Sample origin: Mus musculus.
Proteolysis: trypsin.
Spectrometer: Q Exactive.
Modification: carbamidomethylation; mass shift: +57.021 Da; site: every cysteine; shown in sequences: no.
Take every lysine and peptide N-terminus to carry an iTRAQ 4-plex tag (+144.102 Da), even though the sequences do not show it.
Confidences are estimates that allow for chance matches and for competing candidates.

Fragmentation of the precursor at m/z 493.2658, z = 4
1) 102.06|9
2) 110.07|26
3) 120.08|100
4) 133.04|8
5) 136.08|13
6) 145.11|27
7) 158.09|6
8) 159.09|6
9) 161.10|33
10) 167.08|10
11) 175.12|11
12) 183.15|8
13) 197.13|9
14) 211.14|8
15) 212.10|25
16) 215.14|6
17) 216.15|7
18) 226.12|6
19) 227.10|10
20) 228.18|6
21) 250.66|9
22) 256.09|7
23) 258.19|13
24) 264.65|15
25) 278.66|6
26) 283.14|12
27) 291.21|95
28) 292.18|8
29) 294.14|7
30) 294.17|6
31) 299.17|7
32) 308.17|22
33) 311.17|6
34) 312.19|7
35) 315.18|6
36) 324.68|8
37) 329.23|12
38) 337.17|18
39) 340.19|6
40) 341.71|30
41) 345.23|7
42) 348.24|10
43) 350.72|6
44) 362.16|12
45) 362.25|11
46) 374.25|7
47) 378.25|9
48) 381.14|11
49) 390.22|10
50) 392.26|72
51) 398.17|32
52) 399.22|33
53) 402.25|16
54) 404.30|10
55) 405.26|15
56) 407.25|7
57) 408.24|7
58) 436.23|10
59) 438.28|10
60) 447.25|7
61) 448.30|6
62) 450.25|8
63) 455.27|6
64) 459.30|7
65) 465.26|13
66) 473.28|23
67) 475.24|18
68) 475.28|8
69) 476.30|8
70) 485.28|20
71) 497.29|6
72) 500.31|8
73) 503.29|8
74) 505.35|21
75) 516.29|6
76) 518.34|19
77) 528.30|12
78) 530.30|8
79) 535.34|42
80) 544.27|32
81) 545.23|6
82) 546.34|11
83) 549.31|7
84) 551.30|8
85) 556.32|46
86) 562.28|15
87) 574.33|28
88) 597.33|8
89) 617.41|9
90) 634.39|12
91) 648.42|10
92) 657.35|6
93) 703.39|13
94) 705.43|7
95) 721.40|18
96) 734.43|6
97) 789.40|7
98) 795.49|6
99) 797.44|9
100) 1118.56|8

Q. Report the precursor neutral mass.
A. 1969.034 Da, which is the difference m/z − 1.00728 multiplied by 4.

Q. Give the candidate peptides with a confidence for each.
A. LSQTFPNADFAEITK - secure

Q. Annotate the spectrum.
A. 102.06 imm. E, 120.08 imm. F, 145.11 whole tag, 258.19 b1+, 283.14 internal-PNA, 291.21 y1+, 345.23 b2+, 374.25 y2-H2O+, 392.26 y2+, 398.17 internal-PNAD, 455.27 b3-H2O+, 473.28 b3+, 505.35 y3+, 545.23 internal-PNADF, 546.34 a4+, 556.32 b4-H2O+, 574.33 b4+, 634.39 y4+, 703.39 b5-H2O+, 705.43 y5+, 721.40 b5+, 1118.56 b9+

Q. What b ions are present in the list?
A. b1, b2, b3, b4, b5 and b9.

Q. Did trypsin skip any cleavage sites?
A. Zero missed sites.

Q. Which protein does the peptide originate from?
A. Albumin (Alb, P07724), residues 243 to 257.